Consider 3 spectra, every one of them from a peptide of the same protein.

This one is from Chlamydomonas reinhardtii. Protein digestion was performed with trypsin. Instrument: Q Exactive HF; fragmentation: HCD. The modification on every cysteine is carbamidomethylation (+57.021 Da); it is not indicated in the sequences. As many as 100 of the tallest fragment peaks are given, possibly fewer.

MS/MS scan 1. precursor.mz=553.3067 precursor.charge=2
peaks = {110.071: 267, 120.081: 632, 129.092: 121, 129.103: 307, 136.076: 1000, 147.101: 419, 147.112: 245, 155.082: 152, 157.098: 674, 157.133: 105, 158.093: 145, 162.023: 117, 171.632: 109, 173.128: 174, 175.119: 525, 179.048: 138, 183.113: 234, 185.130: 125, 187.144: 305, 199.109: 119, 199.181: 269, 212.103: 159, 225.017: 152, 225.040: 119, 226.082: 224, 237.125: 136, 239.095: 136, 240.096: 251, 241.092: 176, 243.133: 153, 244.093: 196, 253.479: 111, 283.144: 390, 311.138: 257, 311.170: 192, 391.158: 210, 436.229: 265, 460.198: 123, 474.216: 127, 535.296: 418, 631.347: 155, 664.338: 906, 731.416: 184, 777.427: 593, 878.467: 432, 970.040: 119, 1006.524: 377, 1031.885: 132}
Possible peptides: {"VGATIEVFNR": "secure, 99%"}
Fragment assignments:
120.081	imm F
129.103	a2
157.098	b2
158.093	y1-NH3
175.119	y1
243.133	internal IE
311.170	b4-H2O
436.229	y3
535.296	y4
664.338	y5
777.427	y6
878.467	y7
1006.524	y9

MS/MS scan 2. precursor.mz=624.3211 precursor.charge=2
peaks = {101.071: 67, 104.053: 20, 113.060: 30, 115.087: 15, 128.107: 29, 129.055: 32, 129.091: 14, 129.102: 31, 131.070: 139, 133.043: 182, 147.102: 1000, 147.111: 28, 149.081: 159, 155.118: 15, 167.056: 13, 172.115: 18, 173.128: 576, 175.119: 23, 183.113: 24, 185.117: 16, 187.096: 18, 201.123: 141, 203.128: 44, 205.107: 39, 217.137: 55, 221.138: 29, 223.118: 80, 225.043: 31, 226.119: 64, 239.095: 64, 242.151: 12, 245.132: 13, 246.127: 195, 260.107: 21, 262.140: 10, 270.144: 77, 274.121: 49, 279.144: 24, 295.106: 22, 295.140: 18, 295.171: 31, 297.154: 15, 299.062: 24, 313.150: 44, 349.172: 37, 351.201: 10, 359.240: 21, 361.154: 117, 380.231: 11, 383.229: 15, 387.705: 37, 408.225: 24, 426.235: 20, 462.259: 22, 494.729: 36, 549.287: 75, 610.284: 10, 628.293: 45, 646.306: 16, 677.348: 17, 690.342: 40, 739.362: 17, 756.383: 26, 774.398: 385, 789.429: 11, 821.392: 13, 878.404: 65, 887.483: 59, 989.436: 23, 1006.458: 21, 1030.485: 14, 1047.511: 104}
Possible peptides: {"TVCLPQSLSDK": "secure, 99%"}
Fragment assignments:
101.071	imm Q
129.102	y1-H2O
133.043	imm C(cam)
147.111	y1
173.128	a2
183.113	b2-H2O
201.123	b2
262.140	y2
295.140	internal PQS-H2O
313.150	internal PQS
349.172	y3
361.154	b3
387.705	y7++
426.235	internal LPQS
462.259	y4
549.287	y5
628.293	internal PQSLSD
677.348	y6
756.383	y7-H2O
774.398	y7
887.483	y8
1030.485	y9-NH3
1047.511	y9

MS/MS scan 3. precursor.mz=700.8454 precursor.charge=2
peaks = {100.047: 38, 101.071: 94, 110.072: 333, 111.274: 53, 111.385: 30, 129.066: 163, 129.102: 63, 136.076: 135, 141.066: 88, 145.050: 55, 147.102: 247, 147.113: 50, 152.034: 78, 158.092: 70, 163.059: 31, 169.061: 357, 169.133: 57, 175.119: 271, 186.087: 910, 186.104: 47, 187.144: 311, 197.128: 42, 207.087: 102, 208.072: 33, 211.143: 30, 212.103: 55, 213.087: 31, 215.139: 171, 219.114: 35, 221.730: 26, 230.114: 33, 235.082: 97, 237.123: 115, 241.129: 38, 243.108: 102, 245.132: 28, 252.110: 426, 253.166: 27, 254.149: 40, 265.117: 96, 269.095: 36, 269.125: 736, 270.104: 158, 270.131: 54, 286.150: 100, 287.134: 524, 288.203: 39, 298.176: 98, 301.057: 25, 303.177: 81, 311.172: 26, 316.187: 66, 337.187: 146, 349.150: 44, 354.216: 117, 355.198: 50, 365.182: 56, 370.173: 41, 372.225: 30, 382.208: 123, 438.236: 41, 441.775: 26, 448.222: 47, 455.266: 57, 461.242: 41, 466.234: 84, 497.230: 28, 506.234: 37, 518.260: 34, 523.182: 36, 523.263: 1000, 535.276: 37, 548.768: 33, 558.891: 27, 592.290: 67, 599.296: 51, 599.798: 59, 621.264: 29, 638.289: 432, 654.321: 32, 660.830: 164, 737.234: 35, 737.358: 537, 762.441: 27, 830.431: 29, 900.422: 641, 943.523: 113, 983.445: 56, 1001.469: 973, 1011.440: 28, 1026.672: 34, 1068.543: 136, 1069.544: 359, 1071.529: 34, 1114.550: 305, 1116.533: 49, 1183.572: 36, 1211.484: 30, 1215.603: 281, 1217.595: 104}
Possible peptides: {"GQTLTYVN[Deamidated]GYQR": "secure, 99%"}
Fragment assignments:
101.071	imm Q
136.076	imm Y
158.092	a2
169.061	b2-NH3
175.119	y1
186.087	b2
187.144	internal TL-CO
197.128	internal TL-H2O
212.103	internal QT-H2O
215.139	internal TL
230.114	internal QT
237.123	internal TY-CO
265.117	internal TY
269.125	b3-H2O
286.150	y2-NH3
287.134	b3
298.176	internal TLT-H2O
303.177	y2
316.187	internal TLT
349.150	internal GYQ
382.208	b4-H2O
506.234	y4-NH3
523.263	y4
599.296	y10-H2O++
599.798	y10-H2O++ isotope
621.264	y5-NH3
638.289	y5
737.358	y6
900.422	y7
1001.469	y8
1114.550	y9
1215.603	y10

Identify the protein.
RIB72 protein (CHLRE_02g091700v5, Q8LKK4).

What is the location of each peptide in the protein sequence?
TVCLPQSLSDK (15-25), GQTLTYVNGYQR (30-41), VGATIEVFNR (519-528).

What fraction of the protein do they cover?
Coverage 5% (33/635 residues).